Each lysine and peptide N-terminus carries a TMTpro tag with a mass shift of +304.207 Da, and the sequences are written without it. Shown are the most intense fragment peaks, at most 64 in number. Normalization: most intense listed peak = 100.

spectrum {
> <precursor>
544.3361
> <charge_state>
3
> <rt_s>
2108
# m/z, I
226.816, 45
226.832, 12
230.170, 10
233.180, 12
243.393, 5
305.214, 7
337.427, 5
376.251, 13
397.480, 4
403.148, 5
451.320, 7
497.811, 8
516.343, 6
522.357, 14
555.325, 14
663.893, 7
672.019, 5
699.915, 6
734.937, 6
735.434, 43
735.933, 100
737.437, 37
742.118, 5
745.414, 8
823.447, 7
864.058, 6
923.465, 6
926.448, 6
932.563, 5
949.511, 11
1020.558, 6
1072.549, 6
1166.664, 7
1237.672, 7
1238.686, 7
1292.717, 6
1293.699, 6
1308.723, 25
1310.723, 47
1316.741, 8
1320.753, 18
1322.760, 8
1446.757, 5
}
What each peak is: 451.32: y(1) +K, 522.36: y(2) +A, 823.45: y(5) +GED, 376.25: b(1) +A, 497.81: b(4)^2 +KGE, 555.33: b(5)^2 +D, 305.21: tag ion
Assignment: AKGEDAK
Reliability: 90%
Modified residues: only the fixed ones
Formula: C53[13C]21H126N12[15N]6O21
Theoretical neutral mass: 1629.9872 Da
Matched intensity: 12%
Backbone bonds with an ion: 5 of 6
Organism: Bdellovibrio bacteriovorus
Observed mass: 1629.986 Da
Residues the ladder does not order: G3-E4

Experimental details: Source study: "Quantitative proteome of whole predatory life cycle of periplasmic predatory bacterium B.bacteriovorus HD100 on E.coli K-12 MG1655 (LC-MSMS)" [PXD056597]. Taxon: Bdellovibrio bacteriovorus HD100. Sample details: strain: HD100 and K-12 MG1655; material: cell pellet; genotype: wild type; medium: Ca/HEPES buffer. The protease used was trypsin. Data acquired on Orbitrap Fusion Lumos.